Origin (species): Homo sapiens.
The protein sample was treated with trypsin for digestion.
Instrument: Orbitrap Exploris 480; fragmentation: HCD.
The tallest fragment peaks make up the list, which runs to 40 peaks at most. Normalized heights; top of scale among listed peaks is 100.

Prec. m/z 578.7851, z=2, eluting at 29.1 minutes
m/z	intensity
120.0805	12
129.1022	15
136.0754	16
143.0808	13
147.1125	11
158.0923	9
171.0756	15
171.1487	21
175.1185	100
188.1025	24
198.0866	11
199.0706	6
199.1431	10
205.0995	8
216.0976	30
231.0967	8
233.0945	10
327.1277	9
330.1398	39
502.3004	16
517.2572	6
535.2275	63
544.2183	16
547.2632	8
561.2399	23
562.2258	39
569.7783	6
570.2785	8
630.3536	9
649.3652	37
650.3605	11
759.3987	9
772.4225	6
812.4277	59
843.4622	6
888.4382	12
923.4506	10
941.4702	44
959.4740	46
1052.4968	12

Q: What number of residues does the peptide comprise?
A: 9 residues in total.

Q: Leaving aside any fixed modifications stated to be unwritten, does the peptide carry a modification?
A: No modifications to list.

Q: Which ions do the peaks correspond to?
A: 147.1125 [y1 +K]; 502.3004 [y4 +NQL]; 649.3652 [y5 +F]; 812.4277 [y6 +Y]; 941.4702 [y7 +E]; 216.0976 [b2 +NT]; 129.1022 [y1-H2O]; 198.0866 [b2-H2O]; 199.0706 [b2-NH3]; 327.1277 [b3-H2O]; 188.1025 [a2]; 569.7783 [precursor-H2O(2+)]; 120.0805 [imm. F]; 136.0754 [imm. Y]; 570.2785 [precursor-H2O(2+) M+1]

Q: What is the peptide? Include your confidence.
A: {"NTEYFNQLK": 0.99}

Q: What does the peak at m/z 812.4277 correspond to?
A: m/z 812.4277 represents y6, namely the last 6 residues (YFNQLK), charge 1+.